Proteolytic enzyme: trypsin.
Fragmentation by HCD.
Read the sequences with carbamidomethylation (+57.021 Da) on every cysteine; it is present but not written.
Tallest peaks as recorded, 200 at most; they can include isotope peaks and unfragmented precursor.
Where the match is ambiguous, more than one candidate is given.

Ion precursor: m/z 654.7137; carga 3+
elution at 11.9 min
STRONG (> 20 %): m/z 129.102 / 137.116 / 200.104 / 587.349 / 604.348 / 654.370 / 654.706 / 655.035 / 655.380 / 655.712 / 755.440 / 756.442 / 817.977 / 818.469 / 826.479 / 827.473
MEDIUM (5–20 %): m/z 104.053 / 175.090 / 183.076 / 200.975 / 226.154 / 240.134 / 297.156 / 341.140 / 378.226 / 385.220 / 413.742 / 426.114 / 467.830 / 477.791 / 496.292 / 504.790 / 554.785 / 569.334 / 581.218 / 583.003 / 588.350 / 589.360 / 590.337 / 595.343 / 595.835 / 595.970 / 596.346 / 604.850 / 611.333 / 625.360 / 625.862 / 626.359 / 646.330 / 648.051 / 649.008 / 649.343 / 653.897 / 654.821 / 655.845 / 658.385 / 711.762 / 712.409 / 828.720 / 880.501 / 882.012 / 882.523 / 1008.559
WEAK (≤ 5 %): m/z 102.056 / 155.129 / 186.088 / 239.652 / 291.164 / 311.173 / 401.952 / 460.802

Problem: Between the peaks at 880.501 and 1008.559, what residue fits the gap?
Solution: Observed 128.058, residue mass 128.059, matched to glutamine (Q).

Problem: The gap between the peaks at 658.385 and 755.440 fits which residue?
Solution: The spacing comes out at 97.055. That corresponds to proline (P), residue mass 97.053.

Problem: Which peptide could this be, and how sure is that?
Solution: AQKGQKAPAQKAPAPKASGK
Estimated confidence: 99%
Runners-up: none

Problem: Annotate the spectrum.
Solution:
| m/z | ion |
|---|---|
| 291.164 | y3 |
| 587.349 | y6 |
| 658.385 | y7 |
| 755.440 | y8 |
| 378.226 | y8^2 |
| 826.479 | y9 |
| 413.742 | y9^2 |
| 477.791 | y10^2 |
| 817.977 | y17^2 |
| 882.012 | y18^2 |
| 588.350 | y18^3 |
| 200.104 | b2 |
| 385.220 | b4 |
| 712.409 | b7 |
| 880.501 | b9 |
| 1008.559 | b10 |
| 504.790 | b10^2 |
| 604.348 | b12^2 |
| 129.102 | y1-18 |
| 569.334 | y6-18 |
| 183.076 | b2-17 |
| 311.173 | b3-17 |
| 595.343 | b12-18^2 |
| 595.835 | b12-17^2 |
| 186.088 | internal GQ |
| 226.154 | internal PK |
| 240.134 | internal APA |
| 297.156 | internal PAQ |
| 496.292 | internal PAQKA |
| 604.850 | b12^2+i |
| 756.442 | y8+i |